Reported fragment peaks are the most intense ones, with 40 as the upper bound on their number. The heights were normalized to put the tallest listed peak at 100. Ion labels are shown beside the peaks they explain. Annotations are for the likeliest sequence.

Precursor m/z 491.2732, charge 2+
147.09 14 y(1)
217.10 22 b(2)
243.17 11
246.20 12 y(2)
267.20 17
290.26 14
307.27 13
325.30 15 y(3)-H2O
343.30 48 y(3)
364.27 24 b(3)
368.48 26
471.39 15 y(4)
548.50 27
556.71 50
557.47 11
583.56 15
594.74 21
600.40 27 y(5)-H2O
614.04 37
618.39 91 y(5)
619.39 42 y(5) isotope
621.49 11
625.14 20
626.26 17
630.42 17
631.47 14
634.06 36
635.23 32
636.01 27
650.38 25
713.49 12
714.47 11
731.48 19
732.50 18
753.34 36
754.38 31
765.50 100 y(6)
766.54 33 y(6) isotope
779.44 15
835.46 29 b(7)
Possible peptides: {"TDFFKPVK": "firm"}
PTMs: none
Monoisotopic mass: 980.5331 Da
Taxon: Bdellovibrio bacteriovorus
Measured neutral mass: 980.532 Da
Stretches of unproven order: T1-D2

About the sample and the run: Conditions of this sample: organism: Bdellovibrio bacteriovorus; material: cells; extract: sucrose gradient top fraction (soluble cytosolic proteins); method: LTQ Orbitrap Velos, CID, 120 min stepped gradient. Digestion protease: trypsin. Frag. method: CID. Fragment masses are of low resolution, good to about 0.5 m/z.